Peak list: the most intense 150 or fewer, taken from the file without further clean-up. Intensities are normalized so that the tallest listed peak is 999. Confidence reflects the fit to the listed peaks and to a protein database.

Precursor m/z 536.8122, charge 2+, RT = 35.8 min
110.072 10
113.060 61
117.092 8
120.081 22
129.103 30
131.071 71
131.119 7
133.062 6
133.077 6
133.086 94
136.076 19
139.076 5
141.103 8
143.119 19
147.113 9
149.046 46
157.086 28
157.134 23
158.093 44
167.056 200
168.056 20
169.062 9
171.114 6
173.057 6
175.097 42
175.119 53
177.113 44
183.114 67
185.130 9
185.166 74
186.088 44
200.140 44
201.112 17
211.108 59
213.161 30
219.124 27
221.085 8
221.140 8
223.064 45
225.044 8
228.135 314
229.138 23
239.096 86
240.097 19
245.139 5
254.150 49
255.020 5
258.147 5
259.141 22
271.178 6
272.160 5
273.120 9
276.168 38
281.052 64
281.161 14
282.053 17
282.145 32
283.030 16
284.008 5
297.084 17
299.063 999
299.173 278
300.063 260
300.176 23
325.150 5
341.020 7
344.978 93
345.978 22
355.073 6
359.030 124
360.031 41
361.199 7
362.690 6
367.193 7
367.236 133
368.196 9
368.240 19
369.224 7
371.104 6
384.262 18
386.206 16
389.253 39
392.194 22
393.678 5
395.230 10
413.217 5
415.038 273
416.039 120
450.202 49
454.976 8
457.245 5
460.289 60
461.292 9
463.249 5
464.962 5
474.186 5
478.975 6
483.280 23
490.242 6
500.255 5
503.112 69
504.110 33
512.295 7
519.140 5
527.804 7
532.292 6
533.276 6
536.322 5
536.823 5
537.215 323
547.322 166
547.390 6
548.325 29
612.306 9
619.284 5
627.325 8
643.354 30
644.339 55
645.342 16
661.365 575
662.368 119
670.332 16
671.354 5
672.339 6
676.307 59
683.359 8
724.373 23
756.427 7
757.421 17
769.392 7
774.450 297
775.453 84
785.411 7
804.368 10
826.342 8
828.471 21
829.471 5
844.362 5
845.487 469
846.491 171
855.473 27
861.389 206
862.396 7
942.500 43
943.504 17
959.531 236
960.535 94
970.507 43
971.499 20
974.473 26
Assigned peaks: y(1) +R at 175.119; y(2) +T at 276.168; y(3) +I at 389.253; y(4) +A at 460.289; y(5) +S at 547.322; y(6) +N at 661.365; y(7) +L at 774.450; y(8) +A at 845.487; y(9) +N at 959.531; b(2) +IN at 228.135; b(3) +A at 299.173; y(1)-NH3 at 158.093; y(2)-NH3 at 259.141; y(6)-H2O at 643.354; y(6)-NH3 at 644.339; y(7)-NH3 at 757.421; y(9)-NH3 at 942.500; b(2)-NH3 at 211.108; b(3)-H2O at 281.161; b(3)-NH3 at 282.145; b(4)-NH3 at 395.230; a(2) at 200.140; a(3) at 271.178; prec-H2O++ at 527.804; AL-CO internal at 157.134; AL internal at 185.130; NA internal at 186.088; SAI-H2O internal at 254.150; SAI internal at 272.160; NSA internal at 273.120; ALNS internal at 386.206; NALN internal at 413.217; b(2) iso1 at 229.138; b(3) iso1 at 300.176; y(4) iso1 at 461.292; y(5) iso1 at 548.325; y(6)-NH3 iso1 at 645.342; y(6) iso1 at 662.368; y(7) iso1 at 775.453; y(8) iso1 at 846.491; y(9)-NH3 iso1 at 943.504; y(9) iso1 at 960.535
Best hit: INALNSAITR
Posterior probability: 0.99
Chemical formula: C45H81N15O15
Calculated monoisotopic mass: 1071.6037 Da
From protein: Pleckstrin homology domain-containing family O member 1 (PLEKHO1, Q53GL0)
Taxon: Homo sapiens
Measured neutral mass: 1071.610 Da

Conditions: Sample organism: Homo sapiens. Fragmentation | HCD.